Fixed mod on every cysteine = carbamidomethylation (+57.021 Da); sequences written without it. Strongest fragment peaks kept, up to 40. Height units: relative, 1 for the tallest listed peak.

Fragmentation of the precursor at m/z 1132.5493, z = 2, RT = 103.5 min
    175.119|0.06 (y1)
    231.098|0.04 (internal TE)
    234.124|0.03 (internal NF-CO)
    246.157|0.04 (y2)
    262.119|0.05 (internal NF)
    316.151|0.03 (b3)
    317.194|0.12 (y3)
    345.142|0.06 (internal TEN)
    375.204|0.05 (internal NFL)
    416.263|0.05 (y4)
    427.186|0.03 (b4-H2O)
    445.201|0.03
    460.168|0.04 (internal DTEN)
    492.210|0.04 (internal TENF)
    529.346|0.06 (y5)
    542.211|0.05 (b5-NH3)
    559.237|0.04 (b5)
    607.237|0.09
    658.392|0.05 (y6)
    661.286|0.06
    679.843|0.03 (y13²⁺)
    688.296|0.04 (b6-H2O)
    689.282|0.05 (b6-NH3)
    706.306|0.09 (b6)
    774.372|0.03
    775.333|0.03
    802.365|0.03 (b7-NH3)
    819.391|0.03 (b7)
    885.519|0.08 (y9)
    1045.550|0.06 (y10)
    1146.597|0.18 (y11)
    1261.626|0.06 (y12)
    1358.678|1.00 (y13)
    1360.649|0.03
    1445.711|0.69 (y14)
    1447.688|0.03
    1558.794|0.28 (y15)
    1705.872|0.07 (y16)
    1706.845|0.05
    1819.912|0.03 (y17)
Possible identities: {"VDTENFLSPDTCGGIELVAAR": "99%"}
Elemental formula: C96H154N26O35S
Mass error: +2.2 ppm
Matched intensity: 91%
Bonds covered: 16 of 20
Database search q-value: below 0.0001
Protein: V-type proton ATPase subunit E (732990, Q1HPS9)
Position in protein: 167-187

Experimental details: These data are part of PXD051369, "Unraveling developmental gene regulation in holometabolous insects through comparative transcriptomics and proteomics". Taxon: Bombyx mori. Digested with trypsin. The instrument in this experiment was Orbitrap Exploris 480; ions were fragmented by HCD.